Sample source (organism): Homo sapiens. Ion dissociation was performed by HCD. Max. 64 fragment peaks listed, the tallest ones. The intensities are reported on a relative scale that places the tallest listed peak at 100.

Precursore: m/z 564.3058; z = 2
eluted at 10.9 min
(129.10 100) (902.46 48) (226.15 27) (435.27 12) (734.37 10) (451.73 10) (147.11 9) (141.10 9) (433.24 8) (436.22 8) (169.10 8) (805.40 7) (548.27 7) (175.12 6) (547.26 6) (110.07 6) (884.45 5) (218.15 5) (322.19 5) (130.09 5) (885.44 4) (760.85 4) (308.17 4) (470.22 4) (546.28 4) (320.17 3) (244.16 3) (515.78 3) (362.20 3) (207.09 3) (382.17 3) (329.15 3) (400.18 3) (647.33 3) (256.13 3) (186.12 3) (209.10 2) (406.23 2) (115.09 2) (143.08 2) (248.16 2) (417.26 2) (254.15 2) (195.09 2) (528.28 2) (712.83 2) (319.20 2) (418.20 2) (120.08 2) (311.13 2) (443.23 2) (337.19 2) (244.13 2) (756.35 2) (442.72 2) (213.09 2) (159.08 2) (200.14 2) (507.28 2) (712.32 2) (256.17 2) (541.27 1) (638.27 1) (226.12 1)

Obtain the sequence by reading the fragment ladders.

The 2+ precursor at m/z 564.3058 corresponds to a neutral mass of 1126.597 Da.

y-ion ladder, read starting at the C-terminus, from H2O plus a proton (19.018):
y1 147.11: +128.09 = K
y2 248.16: +101.05 = T
y3 362.20: +114.04 = N
y4 433.24: +71.04 = A
y5 548.27: +115.03 = D
y6 647.33: +99.06 = V
y7 734.37: +87.04 = S
y8 805.40: +71.03 = A
y9 902.46: +97.06 = P
Delta mass, final y ion to intact peptide (MH+): 225.14 = possibly K + P (order not shown)

Putting the steps together: <gap 225.14>PASVDANTK. This is not a full sequence.

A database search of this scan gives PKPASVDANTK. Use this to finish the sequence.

PK weighs 225.148, for the gap of 225.14.
The whole peptide comes to 1126.598 Da, against 1126.597 measured.

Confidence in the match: 0.99
Ion assignments:
129.10,y1-H2O
130.09,y1-NH3
147.11,y1
226.15,b2
248.16,y2
256.13,PAS internal
362.20,y3
400.18,VDAN internal
433.24,y4
442.72,y9-H2O(2+)
443.23,y9-H2O(2+) M+1
451.73,y9(2+)
470.22,PASVD internal
515.78,y10(2+)
548.27,y5
647.33,y6
734.37,y7
805.40,y8
884.45,y9-H2O
885.44,y9-NH3
902.46,y9